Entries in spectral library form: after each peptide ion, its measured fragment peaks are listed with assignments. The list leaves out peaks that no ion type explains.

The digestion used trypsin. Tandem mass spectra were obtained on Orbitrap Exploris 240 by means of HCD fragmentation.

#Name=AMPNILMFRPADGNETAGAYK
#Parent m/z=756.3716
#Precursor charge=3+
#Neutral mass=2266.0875
| m/z | Intensity | assignment |
| --- | --- | --- |
| 102.055 | 6 | imm. E |
| 104.053 | 6 | imm. M |
| 120.081 | 31 | imm. F |
| 129.102 | 19 | y(1)-H2O |
| 130.087 | 6 | y(1)-NH3 |
| 136.076 | 26 | imm. Y |
| 147.113 | 18 | y(1) |
| 175.090 | 50 | a(2) |
| 184.108 | 13 | int(PN-CO) |
| 200.139 | 5 | int(NI-CO) |
| 203.085 | 15 | b(2) |
| 212.103 | 92 | int(PN) |
| 228.135 | 4 | int(NI) |
| 231.098 | 5 | int(ET) |
| 310.177 | 19 | y(2) |
| 325.187 | 46 | int(PNI) |
| 363.167 | 4 | int(AGAY) |
| 381.214 | 5 | y(3) |
| 438.236 | 11 | y(4) |
| 438.272 | 9 | int(PNIL) |
| 509.272 | 6 | y(5) |
| 610.320 | 8 | y(6) |
| 675.328 | 9 | y(13)^2 |
| 689.011 | 34 | y(19)^3 |
| 748.862 | 26 | y(14)^2 |
| 749.363 | 26 | y(14)^2 iso1 |
| 814.382 | 85 | y(15)^2 |
| 862.418 | 4 | y(16)-NH3^2 |
| 870.923 | 100 | y(16)^2 |
| 910.428 | 22 | y(9) |
| 927.466 | 50 | y(17)^2 |
| 975.978 | 4 | y(18)-NH3^2 |
| 984.487 | 54 | y(18)^2 |
| 1024.501 | 6 | y(19)-NH3^2 |
| 1033.013 | 73 | y(19)^2 |
| 1096.493 | 5 | y(11) |
| 1193.543 | 11 | y(12) |
Conf.: near certain

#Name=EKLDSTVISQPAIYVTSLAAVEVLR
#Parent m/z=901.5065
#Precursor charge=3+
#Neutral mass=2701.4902
| m/z | Intensity | assignment |
| --- | --- | --- |
| 101.071 | 25 | imm. Q |
| 102.055 | 12 | a(1) |
| 136.076 | 82 | imm. Y |
| 175.119 | 37 | y(1) |
| 240.134 | 8 | b(2)-H2O |
| 282.182 | 14 | int(PAI) |
| 387.272 | 9 | y(3) |
| 445.246 | 8 | int(PAIY) |
| 516.314 | 17 | y(4) |
| 544.314 | 7 | int(PAIYV) |
| 615.383 | 28 | y(5) |
| 626.333 | 9 | b(12)-H2O^2 |
| 635.338 | 10 | b(12)^2 |
| 686.421 | 61 | y(6) |
| 755.399 | 10 | b(7)-H2O |
| 757.458 | 100 | y(7) |
| 773.408 | 22 | b(7) |
| 868.483 | 7 | b(8)-H2O |
| 870.544 | 36 | y(8) |
| 886.497 | 11 | b(8) |
| 957.574 | 49 | y(9) |
| 1058.621 | 93 | y(10) |
| 1083.571 | 14 | b(10)-H2O |
| 1101.578 | 31 | b(10) |
| 1157.693 | 33 | y(11) |
| 1269.673 | 14 | b(12) |
| 1320.757 | 33 | y(12) |
| 1382.768 | 15 | b(13) |
Conf.: near certain